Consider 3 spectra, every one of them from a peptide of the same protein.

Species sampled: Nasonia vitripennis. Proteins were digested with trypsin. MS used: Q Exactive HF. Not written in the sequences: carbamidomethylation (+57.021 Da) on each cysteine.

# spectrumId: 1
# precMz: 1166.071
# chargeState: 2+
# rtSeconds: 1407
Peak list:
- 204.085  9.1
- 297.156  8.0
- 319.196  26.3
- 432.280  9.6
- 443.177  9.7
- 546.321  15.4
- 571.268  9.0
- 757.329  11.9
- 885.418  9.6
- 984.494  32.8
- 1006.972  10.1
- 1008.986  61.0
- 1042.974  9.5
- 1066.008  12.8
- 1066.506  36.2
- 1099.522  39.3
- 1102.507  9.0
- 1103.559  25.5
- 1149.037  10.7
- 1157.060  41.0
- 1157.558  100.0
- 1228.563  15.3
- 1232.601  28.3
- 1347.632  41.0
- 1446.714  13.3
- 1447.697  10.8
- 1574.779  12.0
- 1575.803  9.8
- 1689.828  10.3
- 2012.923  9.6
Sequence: VTNPTEDKVDEGENKENIATK (prob. 99%)
Peak identities:
- prec-NH3^2+, 1157.558
- y18^2+, 1008.986
- y12, 1347.632
- prec-H2O^2+, 1157.060
- b10, 1099.522
- b9, 984.494
- y11, 1232.601
- y3, 319.196
- y10, 1103.559
- y5, 546.321
- b11, 1228.563
- y13, 1446.714
- y19^2+, 1066.008
- y14, 1574.779
- b7, 757.329
- y15, 1689.828
- b18^2+, 1006.972
- internal-PTED, 443.177
- b8, 885.418
- b18, 2012.923
- y4, 432.280
- internal-PTEDK, 571.268
- b3-H2O, 297.156

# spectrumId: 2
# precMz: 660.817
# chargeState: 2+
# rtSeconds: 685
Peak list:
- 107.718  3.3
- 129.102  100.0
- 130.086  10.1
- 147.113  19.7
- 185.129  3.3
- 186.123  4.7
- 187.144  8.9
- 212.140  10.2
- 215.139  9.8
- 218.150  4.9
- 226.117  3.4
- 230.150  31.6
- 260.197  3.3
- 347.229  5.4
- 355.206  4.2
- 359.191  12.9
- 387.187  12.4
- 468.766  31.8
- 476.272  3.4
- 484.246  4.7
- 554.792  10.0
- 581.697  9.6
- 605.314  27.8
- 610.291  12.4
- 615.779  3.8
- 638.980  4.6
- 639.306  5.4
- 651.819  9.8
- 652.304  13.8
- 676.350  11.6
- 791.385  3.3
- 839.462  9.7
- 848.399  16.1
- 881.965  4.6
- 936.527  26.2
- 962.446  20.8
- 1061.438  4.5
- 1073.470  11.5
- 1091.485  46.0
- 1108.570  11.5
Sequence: TKENGDAEESLK (prob. 99%)
Peak identities:
- y1-H2O, 129.102
- y10, 1091.485
- b2, 230.150
- y5, 605.314
- y9, 962.446
- y1, 147.113
- y8, 848.399
- prec-NH3^2+, 652.304
- b3, 359.191
- y7-H2O^2+, 387.187
- y11^2+, 610.291
- y6, 676.350
- y10-H2O, 1073.470
- b2-H2O, 212.140
- y1-NH3, 130.086
- y3, 347.229
- b10, 1061.438
- y4, 476.272
- y7, 791.385
- y2, 260.197

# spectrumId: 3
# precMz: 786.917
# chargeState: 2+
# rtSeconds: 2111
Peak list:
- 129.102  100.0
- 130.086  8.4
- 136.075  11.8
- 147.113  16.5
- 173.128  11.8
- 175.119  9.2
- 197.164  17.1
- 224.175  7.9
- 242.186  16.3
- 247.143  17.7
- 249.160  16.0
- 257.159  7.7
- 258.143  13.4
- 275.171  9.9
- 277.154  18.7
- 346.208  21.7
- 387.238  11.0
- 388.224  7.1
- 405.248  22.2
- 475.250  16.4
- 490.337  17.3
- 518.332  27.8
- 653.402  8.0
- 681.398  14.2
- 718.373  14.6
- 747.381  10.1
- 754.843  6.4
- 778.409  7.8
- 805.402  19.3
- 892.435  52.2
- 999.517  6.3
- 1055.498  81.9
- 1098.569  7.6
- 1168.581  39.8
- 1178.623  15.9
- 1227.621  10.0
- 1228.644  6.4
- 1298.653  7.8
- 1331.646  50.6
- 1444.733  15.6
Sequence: KLYIYSSGSVEAQK (prob. 99%)
Peak identities:
- y1-H2O, 129.102
- y10, 1055.498
- y9, 892.435
- y12, 1331.646
- y11, 1168.581
- b4, 518.332
- b3, 405.248
- y3, 346.208
- y8, 805.402
- internal-LY, 277.154
- a4, 490.337
- y1, 147.113
- y4, 475.250
- b2, 242.186
- internal-LY-CO, 249.160
- y13, 1444.733
- y7, 718.373
- b5, 681.398
- y2-NH3, 258.143
- immonium Y, 136.075
- b3-H2O, 387.238
- b11, 1227.621
- y2, 275.171
- y1-NH3, 130.086
- a5, 653.402
- b2-H2O, 224.175
- prec-NH3^2+, 778.409
- b12, 1298.653
- y2-H2O, 257.159
- b3-NH3, 388.224
- b9, 999.517

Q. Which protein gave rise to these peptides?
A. Enolase-phosphatase E1 (A0A7M7Q3N3).

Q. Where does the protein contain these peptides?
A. KLYIYSSGSVEAQK (148-161), VTNPTEDKVDEGENKENIATK (512-532), TKENGDAEESLK (604-615).

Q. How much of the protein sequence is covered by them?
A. 47 of 639 residues covered (7%).